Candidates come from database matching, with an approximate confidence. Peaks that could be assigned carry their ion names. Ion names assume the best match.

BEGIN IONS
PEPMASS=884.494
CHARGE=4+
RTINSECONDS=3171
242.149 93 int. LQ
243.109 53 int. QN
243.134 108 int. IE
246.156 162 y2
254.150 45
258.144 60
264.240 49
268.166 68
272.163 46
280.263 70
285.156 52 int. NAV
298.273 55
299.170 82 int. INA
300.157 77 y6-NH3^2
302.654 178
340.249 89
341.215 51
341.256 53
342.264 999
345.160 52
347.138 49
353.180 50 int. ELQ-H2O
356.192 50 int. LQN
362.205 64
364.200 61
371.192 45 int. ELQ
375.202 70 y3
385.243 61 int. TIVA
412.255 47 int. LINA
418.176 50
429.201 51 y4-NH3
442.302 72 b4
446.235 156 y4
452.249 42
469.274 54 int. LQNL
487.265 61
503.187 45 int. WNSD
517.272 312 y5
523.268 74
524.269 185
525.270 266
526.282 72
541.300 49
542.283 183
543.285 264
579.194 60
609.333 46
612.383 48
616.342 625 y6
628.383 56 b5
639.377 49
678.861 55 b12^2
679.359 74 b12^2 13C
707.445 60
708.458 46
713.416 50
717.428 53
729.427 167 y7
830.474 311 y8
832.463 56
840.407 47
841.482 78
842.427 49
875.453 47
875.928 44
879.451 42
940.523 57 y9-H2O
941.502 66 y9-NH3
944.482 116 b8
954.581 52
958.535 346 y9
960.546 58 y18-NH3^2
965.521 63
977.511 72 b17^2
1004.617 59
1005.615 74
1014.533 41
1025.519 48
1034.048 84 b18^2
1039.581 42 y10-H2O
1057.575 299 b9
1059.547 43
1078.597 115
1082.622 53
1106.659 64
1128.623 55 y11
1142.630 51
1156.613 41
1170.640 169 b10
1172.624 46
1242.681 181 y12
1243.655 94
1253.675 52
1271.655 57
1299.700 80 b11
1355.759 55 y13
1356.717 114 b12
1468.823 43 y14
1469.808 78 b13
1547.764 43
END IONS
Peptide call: KSLIWNSDLIEGLELQNLLINAVQTIVAAEAR 0.99
Formula: C158H264N42O49
Calculated mass: 3533.9457 Da
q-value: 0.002
Neutral mass: 3533.947 Da
Specificity: one end was not made by the enzyme
Stretches of unproven order: K1-I4, N6-D8, E14-N17, A22-V23, A31-R32

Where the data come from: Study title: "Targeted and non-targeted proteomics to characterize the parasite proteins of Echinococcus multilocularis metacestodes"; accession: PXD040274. The sample originates from Echinococcus multilocularis. Sample conditions: material: metacestode vesicle tissue; method: nanoLC C18, Q Exactive, data-dependent label-free. Proteolysis: trypsin. MS2 fragmentation method: HCD.